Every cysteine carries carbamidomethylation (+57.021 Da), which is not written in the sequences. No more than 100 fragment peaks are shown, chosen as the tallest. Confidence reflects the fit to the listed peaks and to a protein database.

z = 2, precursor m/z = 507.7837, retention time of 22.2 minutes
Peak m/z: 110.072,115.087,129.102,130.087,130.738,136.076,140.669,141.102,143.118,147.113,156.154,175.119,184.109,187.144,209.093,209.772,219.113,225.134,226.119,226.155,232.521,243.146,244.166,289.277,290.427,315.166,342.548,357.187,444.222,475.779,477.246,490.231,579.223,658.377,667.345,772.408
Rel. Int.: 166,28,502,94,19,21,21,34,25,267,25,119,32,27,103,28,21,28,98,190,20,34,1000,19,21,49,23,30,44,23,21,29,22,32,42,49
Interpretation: NKNSIVDPK - secure
Mods: none
Calculated mass: 1013.5506 Da
Precursor mass error: +2.3 ppm
Explained intensity: 73%
Backbone bonds with an ion: 5 of 8
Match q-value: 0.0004
Source protein: 1-phosphatidylinositol 4,5-bisphosphate phosphodiesterase delta-1 (PLCD1, P51178)
Location: 647-655
Species: Homo sapiens
Precursor neutral mass: 1013.553 Da
Residues whose order the peaks leave open: N1-K2, I5-D7
Labelled peaks:
- 129.10: y(1)-H2O
- 130.09: y(1)-NH3
- 147.11: y(1)
- 225.13: b(2)-H2O
- 226.12: b(2)-NH3
- 226.16: y(2)-H2O
- 243.15: b(2)
- 244.17: y(2)
- 315.17: int. NSI
- 357.19: b(3)
- 444.22: b(4)
- 658.38: y(6)
- 772.41: y(7)

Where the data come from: Biological source: Homo sapiens. Conditions of this sample: run type: fraction series; material: kidney cortex biopsy, pooled; fraction: gel slice 09. Proteins were cut into peptides with trypsin. Data acquired on Q Exactive HF.